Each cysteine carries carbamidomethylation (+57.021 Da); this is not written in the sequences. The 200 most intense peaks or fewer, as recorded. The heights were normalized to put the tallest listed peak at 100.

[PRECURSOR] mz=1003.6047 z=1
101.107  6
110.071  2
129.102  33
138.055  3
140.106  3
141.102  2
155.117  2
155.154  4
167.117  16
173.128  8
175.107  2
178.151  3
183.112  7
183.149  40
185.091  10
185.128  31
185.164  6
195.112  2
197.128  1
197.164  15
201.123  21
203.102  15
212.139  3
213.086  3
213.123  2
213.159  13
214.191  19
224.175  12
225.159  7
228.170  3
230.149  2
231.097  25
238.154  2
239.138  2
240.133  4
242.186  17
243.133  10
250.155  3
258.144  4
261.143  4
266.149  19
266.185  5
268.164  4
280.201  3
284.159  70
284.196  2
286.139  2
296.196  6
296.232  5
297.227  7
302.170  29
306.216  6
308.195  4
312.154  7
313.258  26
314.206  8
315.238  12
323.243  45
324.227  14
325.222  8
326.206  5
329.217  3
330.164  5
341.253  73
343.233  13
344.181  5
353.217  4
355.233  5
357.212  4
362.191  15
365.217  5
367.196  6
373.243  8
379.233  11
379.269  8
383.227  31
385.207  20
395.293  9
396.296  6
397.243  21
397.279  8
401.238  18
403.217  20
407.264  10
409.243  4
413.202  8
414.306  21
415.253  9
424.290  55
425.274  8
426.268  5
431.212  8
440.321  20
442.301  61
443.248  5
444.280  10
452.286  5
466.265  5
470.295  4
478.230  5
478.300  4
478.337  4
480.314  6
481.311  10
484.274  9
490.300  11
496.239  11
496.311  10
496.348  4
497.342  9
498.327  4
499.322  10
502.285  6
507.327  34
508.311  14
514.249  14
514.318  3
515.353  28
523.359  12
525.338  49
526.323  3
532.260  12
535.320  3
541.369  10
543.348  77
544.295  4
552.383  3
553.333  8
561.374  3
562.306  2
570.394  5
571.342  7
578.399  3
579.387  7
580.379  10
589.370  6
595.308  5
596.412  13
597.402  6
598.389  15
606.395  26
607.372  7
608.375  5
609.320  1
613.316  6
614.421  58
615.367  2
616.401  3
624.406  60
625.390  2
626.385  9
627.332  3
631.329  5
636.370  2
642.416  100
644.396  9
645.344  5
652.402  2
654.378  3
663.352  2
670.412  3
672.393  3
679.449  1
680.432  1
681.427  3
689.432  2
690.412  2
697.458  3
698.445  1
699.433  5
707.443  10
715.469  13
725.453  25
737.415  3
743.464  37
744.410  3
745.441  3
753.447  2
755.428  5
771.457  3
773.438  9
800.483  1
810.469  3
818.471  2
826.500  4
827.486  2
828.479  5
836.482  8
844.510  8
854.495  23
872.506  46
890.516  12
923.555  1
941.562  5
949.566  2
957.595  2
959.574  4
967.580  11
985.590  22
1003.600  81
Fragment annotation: [(101.107, "a1"), (214.191, "a2"), (242.186, "b2"), (243.133, "y2-H2O"), (261.143, "y2"), (284.159, "int(VTT-H2O)"), (296.196, "int(LVT-H2O)"), (302.170, "int(VTT)"), (312.154, "int(VTE-H2O)"), (313.258, "a3"), (314.206, "int(LVT)"), (330.164, "int(VTE)"), (341.253, "b3"), (344.181, "y3-H2O"), (362.191, "y3"), (401.238, "int(VTTV)"), (403.217, "int(TTVT)"), (414.306, "a4"), (415.253, "int(LVTT)"), (424.290, "b4-H2O"), (425.274, "b4-NH3"), (431.212, "int(TVTE)"), (442.301, "b4"), (443.248, "y4-H2O"), (515.353, "a5"), (525.338, "b5-H2O"), (526.323, "b5-NH3"), (543.348, "b5"), (544.295, "y5-H2O"), (562.306, "y5"), (614.421, "a6"), (624.406, "b6-H2O"), (625.390, "b6-NH3"), (642.416, "b6"), (645.344, "y6-H2O"), (663.352, "y6"), (715.469, "a7"), (725.453, "b7-H2O"), (743.464, "b7"), (744.410, "y7-H2O"), (844.510, "a8"), (854.495, "b8-H2O"), (872.506, "b8"), (985.590, "prec-H2O"), (1003.600, "prec")]
What it could be:
1) KLVTTVTEI, near certain, 99%
Monoisotopic mass: 1002.5961 Da
Cleavages seen: 7 of 8
Observed mass: 1002.597 Da

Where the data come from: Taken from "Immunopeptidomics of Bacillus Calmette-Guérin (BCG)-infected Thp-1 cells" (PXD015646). Experimental condition: organism: Homo sapiens infected with Mycobacterium bovis BCG; strain: THP-1; material: macrophage-like cells (PMA-differentiated); treatment: infection with BCG-GFP; extract: HLA class I-bound peptides (W6/32 immunoprecipitation); fraction: pooled odd HPLC fractions. There was no protease digestion in this experiment. Instrument of acquisition: Orbitrap Fusion Lumos.